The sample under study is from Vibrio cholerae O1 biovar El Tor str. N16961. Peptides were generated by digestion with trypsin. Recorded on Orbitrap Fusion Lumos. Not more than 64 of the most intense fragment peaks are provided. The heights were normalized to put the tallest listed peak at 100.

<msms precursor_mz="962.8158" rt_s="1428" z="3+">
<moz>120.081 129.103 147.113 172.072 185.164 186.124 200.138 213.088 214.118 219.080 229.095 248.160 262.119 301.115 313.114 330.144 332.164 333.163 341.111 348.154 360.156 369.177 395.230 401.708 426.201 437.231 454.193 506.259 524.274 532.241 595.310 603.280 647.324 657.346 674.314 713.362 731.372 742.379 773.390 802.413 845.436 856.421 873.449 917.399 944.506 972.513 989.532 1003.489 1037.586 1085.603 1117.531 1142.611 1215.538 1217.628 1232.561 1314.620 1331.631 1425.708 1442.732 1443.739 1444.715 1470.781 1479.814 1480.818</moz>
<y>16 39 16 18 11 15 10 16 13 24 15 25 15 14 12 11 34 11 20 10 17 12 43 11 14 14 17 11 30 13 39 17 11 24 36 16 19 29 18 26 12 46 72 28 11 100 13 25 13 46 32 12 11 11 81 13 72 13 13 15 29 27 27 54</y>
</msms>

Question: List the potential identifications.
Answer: KAPDFTAAAVLGNGEIVDNFNFAEFTK [99%]

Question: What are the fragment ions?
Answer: 972.513 b10; 1232.561 y10; 1331.631 y11; 873.449 b9; 1085.603 b11; 856.421 y7; 395.230 y3; 595.310 y5; 129.103 y1-H2O; 1117.531 y9; 524.274 y4; 1444.715 y12; 742.379 y6; 802.413 b8; 1003.489 y8; 248.160 y2; 657.346 b14 2+; 731.372 b7; 172.072 int(GN); 360.156 int(PDF); 603.280 int(PDFTAA); 213.088 int(PD); 147.113 y1; 713.362 b7-H2O; 120.081 immonium F; 1443.739 b15 isotope; 229.095 int(GNG); 262.119 int(NF); 301.115 int(NGE); 437.231 b9 2+; 1442.732 b15; 532.241 int(PDFTA); 1425.708 b15-NH3; 214.118 int(AAA); 1142.611 b12; 401.708 b8 2+; 1215.538 y10-NH3; 506.259 y4-H2O; 330.144 int(FAE-H2O); 200.138 b2; 348.154 int(FAE)

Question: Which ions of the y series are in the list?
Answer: y1, y2, y3, y4, y5, y6, y7, y8, y9, y10, y11 and y12.